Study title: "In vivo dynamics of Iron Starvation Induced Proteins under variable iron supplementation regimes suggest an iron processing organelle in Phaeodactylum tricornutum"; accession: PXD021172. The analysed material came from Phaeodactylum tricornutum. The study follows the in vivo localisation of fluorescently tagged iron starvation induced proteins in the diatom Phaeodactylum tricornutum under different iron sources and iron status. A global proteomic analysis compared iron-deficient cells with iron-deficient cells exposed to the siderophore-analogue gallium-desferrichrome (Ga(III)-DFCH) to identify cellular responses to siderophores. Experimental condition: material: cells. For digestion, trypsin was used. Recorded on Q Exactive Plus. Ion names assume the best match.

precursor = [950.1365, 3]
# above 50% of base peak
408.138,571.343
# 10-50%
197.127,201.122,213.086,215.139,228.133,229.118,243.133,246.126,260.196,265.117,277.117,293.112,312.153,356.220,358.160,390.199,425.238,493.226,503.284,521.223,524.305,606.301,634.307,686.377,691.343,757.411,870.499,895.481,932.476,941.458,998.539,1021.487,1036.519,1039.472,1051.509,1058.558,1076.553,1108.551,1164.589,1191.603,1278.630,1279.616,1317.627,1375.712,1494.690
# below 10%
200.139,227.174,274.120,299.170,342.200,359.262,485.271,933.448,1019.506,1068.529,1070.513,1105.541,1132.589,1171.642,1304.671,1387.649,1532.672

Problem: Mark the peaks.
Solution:
ion	m/z
internal IS	201.122
internal PD	213.086
internal LL	227.174
internal DL	229.118
y2	260.196
a2	265.117
b2	293.112
internal PDV	312.153
internal DLL	342.200
internal EDL	358.160
y3	359.262
b3	408.138
internal PDVI	425.238
a4	493.226
b4	521.223
y5	571.343
b5	634.307
y6	686.377
y7	757.411
y8	870.499
y17-18^2	941.458
y9	998.539
y19-64^2	1019.506
y19^2	1051.509
b9	1105.541
y21-64^2	1132.589
y21^2	1164.589
y23^2	1278.630
b11	1317.627

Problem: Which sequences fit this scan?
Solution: YEDLLISDRPDVSEAM[Oxidation]QLADPDVIK (99%)

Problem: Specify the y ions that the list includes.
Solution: y2, y3, y5, y6, y7, y8, y9, y19, y21 and y23.